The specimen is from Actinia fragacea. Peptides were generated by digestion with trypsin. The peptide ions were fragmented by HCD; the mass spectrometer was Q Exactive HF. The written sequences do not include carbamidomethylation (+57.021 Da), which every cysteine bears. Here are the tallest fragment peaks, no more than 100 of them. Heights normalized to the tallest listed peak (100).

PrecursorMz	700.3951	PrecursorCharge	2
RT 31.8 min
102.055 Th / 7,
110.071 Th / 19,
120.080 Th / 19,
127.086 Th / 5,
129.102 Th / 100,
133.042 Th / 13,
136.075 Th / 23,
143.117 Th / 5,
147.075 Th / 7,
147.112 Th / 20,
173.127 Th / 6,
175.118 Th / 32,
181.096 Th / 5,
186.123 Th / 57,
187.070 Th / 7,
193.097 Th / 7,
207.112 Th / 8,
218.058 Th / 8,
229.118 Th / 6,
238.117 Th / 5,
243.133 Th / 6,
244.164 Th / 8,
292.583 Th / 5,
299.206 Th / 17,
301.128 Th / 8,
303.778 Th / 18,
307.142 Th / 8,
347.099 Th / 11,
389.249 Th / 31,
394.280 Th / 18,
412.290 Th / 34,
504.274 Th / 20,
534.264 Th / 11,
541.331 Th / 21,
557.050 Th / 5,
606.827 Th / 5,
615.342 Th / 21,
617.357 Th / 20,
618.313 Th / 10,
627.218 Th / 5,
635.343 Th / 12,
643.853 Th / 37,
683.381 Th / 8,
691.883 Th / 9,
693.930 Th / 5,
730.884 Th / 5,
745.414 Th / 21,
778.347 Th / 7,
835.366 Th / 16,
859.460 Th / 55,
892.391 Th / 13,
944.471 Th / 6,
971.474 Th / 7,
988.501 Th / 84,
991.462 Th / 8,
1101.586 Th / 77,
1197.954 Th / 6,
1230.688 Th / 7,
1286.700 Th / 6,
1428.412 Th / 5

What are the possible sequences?
IGKLENQIDTLR
Posterior probability: 99%

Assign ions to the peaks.
| m/z | ion |
|---|---|
| 102.055 | immonium E |
| 143.117 | a(2) |
| 175.118 | y(1) |
| 186.123 | internal GK |
| 229.118 | internal ID |
| 243.133 | internal LE |
| 299.206 | b(3) |
| 389.249 | y(3) |
| 394.280 | b(4)-H2O |
| 412.290 | b(4) |
| 504.274 | y(4) |
| 541.331 | b(5) |
| 606.827 | y(10)-NH3(2+) |
| 615.342 | y(10)(2+) |
| 617.357 | y(5) |
| 635.343 | y(11)-NH3(2+) |
| 643.853 | y(11)(2+) |
| 691.883 | parent-NH3(2+) |
| 745.414 | y(6) |
| 859.460 | y(7) |
| 971.474 | y(8)-NH3 |
| 988.501 | y(8) |
| 1101.586 | y(9) |
| 1286.700 | y(11) |

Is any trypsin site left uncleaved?
missed=1; after K3.